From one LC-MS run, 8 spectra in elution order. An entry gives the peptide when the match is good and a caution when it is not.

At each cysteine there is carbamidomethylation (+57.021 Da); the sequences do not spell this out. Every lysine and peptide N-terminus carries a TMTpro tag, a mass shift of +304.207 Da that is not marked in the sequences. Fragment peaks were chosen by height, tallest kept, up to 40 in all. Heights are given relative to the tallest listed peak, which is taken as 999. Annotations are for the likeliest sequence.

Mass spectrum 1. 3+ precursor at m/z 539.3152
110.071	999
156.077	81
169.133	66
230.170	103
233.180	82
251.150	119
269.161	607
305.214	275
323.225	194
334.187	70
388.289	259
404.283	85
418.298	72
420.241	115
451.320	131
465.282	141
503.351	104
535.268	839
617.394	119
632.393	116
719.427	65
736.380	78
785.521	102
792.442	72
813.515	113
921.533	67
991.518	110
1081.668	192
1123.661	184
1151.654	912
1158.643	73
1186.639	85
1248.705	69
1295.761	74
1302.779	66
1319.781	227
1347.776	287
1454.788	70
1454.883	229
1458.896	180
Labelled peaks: 269.16 = y2 +HL, 465.28 = y4 +PV, 1081.67 = y7 +PSK, 420.24 = b1 +D, 535.27 = b2 +D, 1151.65 = b5 +PSK, 1248.71 = b6 +P, 1347.78 = b7 +V, 251.15 = y2-18, 1123.66 = a5, 1319.78 = a7, 334.19 = int PVH, 617.39 = int PSK, 813.52 = int PSKPV, 110.07 = imm(H), 305.21 = cleaved tag
Sequence: DDPSKPVHL
Match probability: 98%
Explained intensity: 67%
Source protein: Large ribosomal subunit protein uL3 (Rpl3, P21531)
Measured neutral mass: 1614.924 Da
Residues whose order the peaks leave open: P3-K5, H8-L9

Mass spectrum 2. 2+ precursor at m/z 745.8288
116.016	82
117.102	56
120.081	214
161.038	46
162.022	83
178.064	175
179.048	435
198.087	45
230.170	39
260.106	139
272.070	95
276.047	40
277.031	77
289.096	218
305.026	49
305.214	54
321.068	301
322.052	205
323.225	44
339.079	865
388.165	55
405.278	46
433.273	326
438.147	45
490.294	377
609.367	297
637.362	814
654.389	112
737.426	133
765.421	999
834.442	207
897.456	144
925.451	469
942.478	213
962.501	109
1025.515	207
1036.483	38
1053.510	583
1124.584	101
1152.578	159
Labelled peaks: 179.05 = y1 +C, 339.08 = y2 +C, 438.15 = y3 +V, 433.27 = b1 +Q, 490.29 = b2 +G, 637.36 = b3 +F, 765.42 = b4 +Q, 925.45 = b5 +C, 1053.51 = b6 +Q, 1152.58 = b7 +V, 161.04 = y1-18, 321.07 = y2-18, 1036.48 = b6-17, 405.28 = a1, 609.37 = a3, 737.43 = a4, 897.46 = a5, 1025.52 = a6, 1124.58 = a7, 260.11 = int VC, 289.10 = int QC, 388.17 = int CQV, 120.08 = imm(F), 305.21 = cleaved tag
Sequence: QGFQCQVCC
Match probability: 99%
Explained intensity: 81%
Measured neutral mass: 1489.643 Da
Residues whose order the peaks leave open: none

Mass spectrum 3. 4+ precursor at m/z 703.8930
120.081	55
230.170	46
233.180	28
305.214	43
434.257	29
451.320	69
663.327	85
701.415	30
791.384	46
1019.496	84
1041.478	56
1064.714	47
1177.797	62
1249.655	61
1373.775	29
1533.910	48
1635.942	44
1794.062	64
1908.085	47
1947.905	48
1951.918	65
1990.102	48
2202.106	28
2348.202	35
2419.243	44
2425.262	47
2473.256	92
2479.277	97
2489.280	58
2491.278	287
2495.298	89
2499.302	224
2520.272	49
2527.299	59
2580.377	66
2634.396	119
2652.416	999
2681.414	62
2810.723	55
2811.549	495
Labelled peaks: -
Sequence: no reliable match
Measured neutral mass: 2811.543 Da

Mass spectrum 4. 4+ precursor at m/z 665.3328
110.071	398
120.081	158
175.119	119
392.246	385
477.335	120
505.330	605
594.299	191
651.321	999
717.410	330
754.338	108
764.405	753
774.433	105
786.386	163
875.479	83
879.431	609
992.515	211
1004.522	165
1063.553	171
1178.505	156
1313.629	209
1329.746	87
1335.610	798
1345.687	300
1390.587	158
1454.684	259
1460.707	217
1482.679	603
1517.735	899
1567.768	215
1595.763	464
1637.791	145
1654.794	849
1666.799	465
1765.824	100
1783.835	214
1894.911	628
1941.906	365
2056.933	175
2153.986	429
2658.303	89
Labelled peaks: 175.12 = y1 +R, 594.30 = y5, 651.32 = y6 +G, 764.41 = y7 +L, 879.43 = y8 +D, 992.52 = y9 +L, 1063.55 = y10 +A, 1460.71 = y13 +D(+21.98)FL, 1517.74 = y14 +G, 1654.79 = y15 +H, 1783.84 = y16 +E, 1941.91 = y18 +GT, 2056.93 = y19 +D, 2153.99 = y20 +P, 392.25 = b1 +S, 505.33 = b2 +I, 717.41 = b4 +PD, 774.43 = b5 +G, 875.48 = b6 +T, 1004.52 = b7 +E, 1335.61 = b10 +HGD(+21.98), 1482.68 = b11 +F, 1595.76 = b12 +L, 1666.80 = b13 +A, 1894.91 = b15 +LD, 1765.82 = y16-18, 477.34 = a2, 1454.68 = a11, 1567.77 = a12, 2658.30 = parent, 110.07 = imm(H), 120.08 = imm(F)
Sequence: SIPDGTEHGDFLALDLGGTNFR plus a sodium ion in place of a proton (+21.982 Da), site not determined
Match probability: 90%
Source protein: Hexokinase-1 (Hk1, P05708)
Measured neutral mass: 2657.302 Da

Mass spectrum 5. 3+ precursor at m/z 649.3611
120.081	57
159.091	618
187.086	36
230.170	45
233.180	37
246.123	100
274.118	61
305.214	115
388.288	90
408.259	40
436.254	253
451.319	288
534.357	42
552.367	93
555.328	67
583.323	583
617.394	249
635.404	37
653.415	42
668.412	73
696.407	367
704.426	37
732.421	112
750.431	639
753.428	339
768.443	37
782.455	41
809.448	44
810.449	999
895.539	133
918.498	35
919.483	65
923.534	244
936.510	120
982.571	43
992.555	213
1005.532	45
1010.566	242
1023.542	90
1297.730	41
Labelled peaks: 451.32 = y1 +K, 552.37 = y2 +T, 653.42 = y3 +T, 750.43 = y4 +D(-18.01), 936.51 = y5 +W, 1023.54 = y6 +S, 436.25 = b1 +M, 583.32 = b2 +F, 696.41 = b3 +I, 753.43 = b4 +G, 810.45 = b5 +G, 923.53 = b6 +L, 1010.57 = b7 +S, 534.36 = y2-18, 635.40 = y3-18, 732.42 = y4-18, 918.50 = y5-18, 919.48 = y5-17, 1005.53 = y6-18, 992.56 = b7-18, 408.26 = a1, 555.33 = a2, 668.41 = a3, 782.46 = a5, 895.54 = a6, 982.57 = a7, 246.12 = int SW-28, 274.12 = int SW, 120.08 = imm(F), 159.09 = imm(W), 305.21 = cleaved tag
Sequence: MFIGGLSWD(-18.01)TTK
Match probability: 65%
Other contenders: MFIGGLSWDT(-18.01)TK (confidence 20%); other (confidence 15%)
Same sequence; the site is what is uncertain.
Measured neutral mass: 1945.061 Da

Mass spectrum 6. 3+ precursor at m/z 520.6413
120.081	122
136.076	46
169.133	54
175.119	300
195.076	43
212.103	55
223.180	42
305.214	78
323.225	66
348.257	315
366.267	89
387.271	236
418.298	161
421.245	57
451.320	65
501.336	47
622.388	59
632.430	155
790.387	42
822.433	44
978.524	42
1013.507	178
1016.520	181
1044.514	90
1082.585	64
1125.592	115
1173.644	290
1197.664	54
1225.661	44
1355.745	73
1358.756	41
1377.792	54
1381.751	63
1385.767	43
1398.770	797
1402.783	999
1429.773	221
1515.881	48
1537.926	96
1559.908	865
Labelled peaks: 175.12 = y1 +R, 387.27 = y3 +IV, 418.30 = b1 +I, 622.39 = b3 +FG, 1173.64 = b8, 822.43 = y7-17, 978.52 = y9-17, 1125.59 = y10-17, 1559.91 = parent, 120.08 = imm(F), 305.21 = cleaved tag
Sequence: IFGVTTLDIVR, carrying a sodium ion in place of a proton (+21.982 Da) at an undetermined site
Match probability: 40%
Other contenders: other (confidence 60%)
Measured neutral mass: 1558.902 Da

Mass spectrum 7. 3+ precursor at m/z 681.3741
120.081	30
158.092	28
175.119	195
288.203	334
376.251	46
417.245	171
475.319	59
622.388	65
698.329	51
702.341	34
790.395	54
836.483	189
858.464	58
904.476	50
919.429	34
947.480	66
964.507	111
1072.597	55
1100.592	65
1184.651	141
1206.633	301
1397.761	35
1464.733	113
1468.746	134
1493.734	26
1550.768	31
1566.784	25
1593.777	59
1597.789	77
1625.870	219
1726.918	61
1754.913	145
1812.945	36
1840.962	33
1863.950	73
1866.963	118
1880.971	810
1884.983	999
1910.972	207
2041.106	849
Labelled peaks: 175.12 = y1 +R, 288.20 = y2 +I, 417.25 = y3 +E, 1206.63 = y10, 376.25 = b1 +A, 475.32 = b2 +V, 622.39 = b3 +F, 836.48 = b5 +VD, 1100.59 = b7 +LE(+21.98), 1397.76 = b10 +PTV, 1625.87 = b12 +ID, 1754.91 = b13 +E, 158.09 = y1-17, 1550.77 = y13-17, 1072.60 = a7, 1726.92 = a13, 120.08 = imm(F)
Sequence: AVFVDLEPTVIDEIR plus a sodium ion in place of a proton (+21.982 Da), site not determined
Match probability: 90%
Source protein: Tubulin alpha-4A chain (Tuba4a, Q5XIF6)
Measured neutral mass: 2041.100 Da

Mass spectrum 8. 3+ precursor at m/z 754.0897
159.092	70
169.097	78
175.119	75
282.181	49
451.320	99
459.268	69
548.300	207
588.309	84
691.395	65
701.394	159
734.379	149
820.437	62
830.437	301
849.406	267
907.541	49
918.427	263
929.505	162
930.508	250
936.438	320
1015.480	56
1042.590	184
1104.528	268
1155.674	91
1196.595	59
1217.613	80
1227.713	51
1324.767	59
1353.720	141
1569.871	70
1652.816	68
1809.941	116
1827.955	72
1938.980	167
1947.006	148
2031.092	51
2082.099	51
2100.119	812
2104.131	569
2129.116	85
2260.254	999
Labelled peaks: 451.32 = y1 +K, 907.54 = y5, 1569.87 = y11, 691.40 = b4, 820.44 = b5 +E, 1353.72 = b10, 1809.94 = b14, 2260.25 = parent
Sequence: SLADELALVDVLEDK with a sodium ion in place of a proton (+21.982 Da); the site is not settled
Match probability: 30%
Other contenders: other (confidence 70%)
Measured neutral mass: 2259.247 Da

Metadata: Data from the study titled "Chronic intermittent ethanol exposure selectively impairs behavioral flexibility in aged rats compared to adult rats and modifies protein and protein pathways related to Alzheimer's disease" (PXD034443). Sample organism: Rattus norvegicus. The proteins were cleaved with trypsin. The instrument was Q Exactive HF.